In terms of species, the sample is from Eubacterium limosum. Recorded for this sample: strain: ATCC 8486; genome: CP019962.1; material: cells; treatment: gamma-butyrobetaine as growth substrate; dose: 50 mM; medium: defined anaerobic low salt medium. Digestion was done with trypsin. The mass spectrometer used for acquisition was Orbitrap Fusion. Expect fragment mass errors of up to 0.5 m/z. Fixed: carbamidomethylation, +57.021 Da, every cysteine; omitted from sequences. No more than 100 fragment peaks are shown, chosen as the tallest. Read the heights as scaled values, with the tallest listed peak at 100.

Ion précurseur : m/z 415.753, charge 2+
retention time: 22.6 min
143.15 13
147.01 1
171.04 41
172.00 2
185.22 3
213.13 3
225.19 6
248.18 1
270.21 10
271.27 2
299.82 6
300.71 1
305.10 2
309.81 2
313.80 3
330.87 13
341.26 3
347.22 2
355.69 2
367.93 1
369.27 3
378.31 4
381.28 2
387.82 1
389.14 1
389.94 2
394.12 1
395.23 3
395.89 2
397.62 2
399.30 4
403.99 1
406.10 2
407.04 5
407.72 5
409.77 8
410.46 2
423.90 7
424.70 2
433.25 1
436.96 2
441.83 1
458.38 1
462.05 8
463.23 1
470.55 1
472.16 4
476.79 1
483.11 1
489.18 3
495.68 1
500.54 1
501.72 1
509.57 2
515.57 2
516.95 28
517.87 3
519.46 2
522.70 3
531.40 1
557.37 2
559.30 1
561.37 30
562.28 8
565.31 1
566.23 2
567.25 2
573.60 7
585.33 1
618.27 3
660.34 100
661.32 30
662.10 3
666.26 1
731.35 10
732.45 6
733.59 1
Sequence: VAVVDTVK (prob. 99%)
Explained intensity: 61% | Bond coverage: 5 of 7 | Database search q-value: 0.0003 | Order not fixed by the main ion series: T6-K8
Fragment ions:
143.15: a2
171.04: b2
270.21: b3
330.87: y6 2+
347.22: y3
369.27: b4
462.05: y4
463.23: y4 iso1
561.37: y5
562.28: y5 iso1
660.34: y6
661.32: y6 iso1
731.35: y7
732.45: y7 iso1